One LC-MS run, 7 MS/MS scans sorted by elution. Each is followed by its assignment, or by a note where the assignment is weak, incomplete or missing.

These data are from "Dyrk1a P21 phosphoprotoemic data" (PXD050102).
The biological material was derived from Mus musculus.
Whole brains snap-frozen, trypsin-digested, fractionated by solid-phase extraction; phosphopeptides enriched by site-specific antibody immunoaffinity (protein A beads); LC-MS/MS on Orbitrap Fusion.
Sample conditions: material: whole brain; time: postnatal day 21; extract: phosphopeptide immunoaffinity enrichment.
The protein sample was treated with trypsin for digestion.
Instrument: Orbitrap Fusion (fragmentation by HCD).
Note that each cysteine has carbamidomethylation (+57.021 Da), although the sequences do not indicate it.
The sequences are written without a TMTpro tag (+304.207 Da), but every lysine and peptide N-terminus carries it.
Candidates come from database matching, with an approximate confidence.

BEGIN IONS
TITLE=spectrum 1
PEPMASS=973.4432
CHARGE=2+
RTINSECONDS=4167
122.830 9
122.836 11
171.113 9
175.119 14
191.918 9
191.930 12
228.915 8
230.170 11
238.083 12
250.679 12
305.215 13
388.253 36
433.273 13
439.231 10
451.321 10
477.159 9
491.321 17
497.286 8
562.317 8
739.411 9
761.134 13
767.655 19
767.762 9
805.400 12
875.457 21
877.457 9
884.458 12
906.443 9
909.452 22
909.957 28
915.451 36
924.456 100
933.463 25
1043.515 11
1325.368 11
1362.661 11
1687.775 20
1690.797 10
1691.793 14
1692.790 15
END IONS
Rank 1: QEQDTYALSS(ph)YTR (50%) or QEQDTYALS(ph)SYTR (35%) or QEQDT(ph)YALSSYTR (5%)
Neutral mass: 1944.872 Da
Annotation under the best match:
* 175.119 = y1
* 439.231 = y3
* 433.273 = b1
* 562.317 = b2
* 805.400 = b4
* 906.443 = b5
* 1043.515 = y9-H3PO4
* 924.456 = precursor-H3PO4(2+)
* 305.215 = whole tag

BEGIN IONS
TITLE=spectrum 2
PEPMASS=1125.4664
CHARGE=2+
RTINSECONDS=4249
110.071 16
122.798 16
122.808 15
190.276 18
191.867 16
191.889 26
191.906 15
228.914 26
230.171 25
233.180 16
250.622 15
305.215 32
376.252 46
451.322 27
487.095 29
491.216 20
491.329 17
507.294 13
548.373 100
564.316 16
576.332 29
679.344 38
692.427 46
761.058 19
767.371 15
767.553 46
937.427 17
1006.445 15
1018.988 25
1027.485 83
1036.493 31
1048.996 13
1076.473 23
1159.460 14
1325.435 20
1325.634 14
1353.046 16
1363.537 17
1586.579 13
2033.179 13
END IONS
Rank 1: AMGDEES(ph)GDS(ph)DGSPK (95%)
Chemical formula: C72[13C]14H140N18[15N]4O41P2S
Theoretical neutral mass: 2248.9093 Da
Error: +4.0 ppm
Explained intensity: 37%
Neutral mass: 2248.918 Da
Annotation:
* 451.322 = y1
* 548.373 = y2
* 692.427 = y4
* 376.252 = b1
* 507.294 = b2
* 564.316 = b3
* 679.344 = b4
* 937.427 = b6
* 1006.445 = b7-H3PO4
* 1076.473 = precursor-H3PO4(2+)
* 305.215 = whole tag

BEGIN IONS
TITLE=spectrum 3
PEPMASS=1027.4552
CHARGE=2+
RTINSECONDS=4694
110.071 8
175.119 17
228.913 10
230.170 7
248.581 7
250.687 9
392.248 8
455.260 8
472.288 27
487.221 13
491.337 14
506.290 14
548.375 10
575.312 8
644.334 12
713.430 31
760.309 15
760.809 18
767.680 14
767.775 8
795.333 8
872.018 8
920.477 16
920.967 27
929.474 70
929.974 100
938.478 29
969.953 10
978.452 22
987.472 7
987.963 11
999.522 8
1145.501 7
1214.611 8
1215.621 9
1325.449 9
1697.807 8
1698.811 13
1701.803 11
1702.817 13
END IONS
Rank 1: SNS(ph)S(ph)GGTGGGDLQPSLR (95%)
Chemical formula: C70[13C]7H131N23[15N]2O36P2
Theoretical neutral mass: 2052.8839 Da
Error: +5.8 ppm
Explained intensity: 25%
Neutral mass: 2052.896 Da
Annotation:
* 175.119 = y1
* 472.288 = y4
* 713.430 = y6
* 999.522 = y10
* 1214.611 = y13
* 392.248 = b1
* 506.290 = b2
* 455.260 = y4-NH3
* 575.312 = b3-H3PO4
* 978.452 = precursor-H3PO4(2+)
* 1215.621 = y13+i

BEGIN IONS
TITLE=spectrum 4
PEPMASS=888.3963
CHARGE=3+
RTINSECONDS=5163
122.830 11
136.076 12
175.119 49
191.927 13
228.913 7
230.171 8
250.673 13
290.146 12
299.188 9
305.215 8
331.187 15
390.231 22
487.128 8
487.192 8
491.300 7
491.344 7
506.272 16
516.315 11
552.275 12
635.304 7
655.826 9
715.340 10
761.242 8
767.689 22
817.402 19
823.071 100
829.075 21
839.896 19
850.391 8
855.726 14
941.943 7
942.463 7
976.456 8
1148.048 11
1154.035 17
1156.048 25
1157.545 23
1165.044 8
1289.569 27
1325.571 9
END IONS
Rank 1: SCYNLTNPS(ph)DSGRGSS(ph)LLDR (20%) or SCYNLTNPSDS(ph)GRGSS(ph)LLDR (20%) or SCYNLTNPSDSGRGS(ph)S(ph)LLDR (15%) or SCYNLTNPS(ph)DSGRGS(ph)SLLDR (10%)
Neutral mass: 2662.167 Da
Annotation under the best match:
* 175.119 = y1
* 290.146 = y2
* 516.315 = y4
* 552.275 = b2
* 715.340 = b3
* 942.463 = b5
* 1157.545 = b7
* 941.943 = b15-H3PO4(2+)
* 855.726 = precursor-H3PO4(3+)
* 136.076 = imm Y
* 305.215 = whole tag

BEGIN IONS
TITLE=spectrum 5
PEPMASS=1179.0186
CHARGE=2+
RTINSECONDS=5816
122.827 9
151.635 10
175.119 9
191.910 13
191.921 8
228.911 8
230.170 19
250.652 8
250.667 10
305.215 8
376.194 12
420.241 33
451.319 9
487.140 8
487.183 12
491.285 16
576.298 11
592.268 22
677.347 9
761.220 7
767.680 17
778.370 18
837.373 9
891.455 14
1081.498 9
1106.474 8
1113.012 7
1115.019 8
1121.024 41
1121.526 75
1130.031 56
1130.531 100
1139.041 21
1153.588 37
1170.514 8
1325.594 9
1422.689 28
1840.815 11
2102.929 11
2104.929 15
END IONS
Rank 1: DSS(ph)TCPGDYVLSVSENSR (55%) or DS(ph)STCPGDYVLSVSENSR (20%) or DSST(ph)CPGDYVLSVSENSR (20%)
Neutral mass: 2356.023 Da
Annotation under the best match:
* 175.119 = y1
* 376.194 = y3
* 592.268 = y5
* 778.370 = y7
* 891.455 = y8
* 1153.588 = y10
* 1422.689 = y13
* 420.241 = b1
* 576.298 = b3-H3PO4
* 677.347 = b4-H3PO4
* 837.373 = b5-H3PO4
* 1106.474 = b8-H3PO4
* 1130.031 = precursor-H3PO4(2+)
* 1170.514 = precursor-NH3(2+)
* 305.215 = whole tag
* 1130.531 = precursor-H3PO4(2+)+i

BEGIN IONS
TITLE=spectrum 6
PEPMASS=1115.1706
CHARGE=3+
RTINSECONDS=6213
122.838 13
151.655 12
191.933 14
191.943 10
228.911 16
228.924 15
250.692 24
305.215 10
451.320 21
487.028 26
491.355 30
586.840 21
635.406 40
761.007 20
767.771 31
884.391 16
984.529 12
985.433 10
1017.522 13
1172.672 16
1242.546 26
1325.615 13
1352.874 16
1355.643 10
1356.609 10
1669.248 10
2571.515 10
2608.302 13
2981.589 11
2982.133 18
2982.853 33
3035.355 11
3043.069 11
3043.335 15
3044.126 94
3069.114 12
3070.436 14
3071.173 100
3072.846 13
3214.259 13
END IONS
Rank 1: FDDSDTEQIAEEGDDNLANSAS(ph)PSK (75%) or FDDSDTEQIAEEGDDNLANS(ph)ASPSK (15%)
Neutral mass: 3342.490 Da
Annotation under the best match:
* 451.320 = y1
* 635.406 = y3
* 884.391 = b5
* 985.433 = b6
* 1242.546 = b8
* 1355.643 = b9
* 305.215 = whole tag

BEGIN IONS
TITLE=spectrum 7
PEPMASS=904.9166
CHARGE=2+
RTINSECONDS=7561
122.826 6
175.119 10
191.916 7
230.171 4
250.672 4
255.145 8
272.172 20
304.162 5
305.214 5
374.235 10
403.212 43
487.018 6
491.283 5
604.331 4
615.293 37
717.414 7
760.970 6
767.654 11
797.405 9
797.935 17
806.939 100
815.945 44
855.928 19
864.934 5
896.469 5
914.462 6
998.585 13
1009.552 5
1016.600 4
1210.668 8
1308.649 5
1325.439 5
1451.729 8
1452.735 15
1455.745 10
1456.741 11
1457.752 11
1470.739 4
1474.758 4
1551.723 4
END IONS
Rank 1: S(ph)TELVLS(ph)PDMPR (90%) or ST(ph)ELVLS(ph)PDMPR (10%)
Chemical formula: C65[13C]7H124N16[15N]2O29P2S
Theoretical neutral mass: 1807.8153 Da
Error: +1.8 ppm
Explained intensity: 36%
Neutral mass: 1807.819 Da
Annotation under the best match:
* 175.119 = y1
* 272.172 = y2
* 403.212 = y3
* 615.293 = y5
* 914.462 = b5
* 255.145 = y2-NH3
* 797.405 = y7-H3PO4
* 896.469 = y8-H3PO4
* 1009.552 = y9-H3PO4
* 604.331 = b3-H3PO4
* 717.414 = b4-H3PO4
* 1308.649 = b9-H3PO4
* 855.928 = precursor-H3PO4(2+)
* 305.214 = whole tag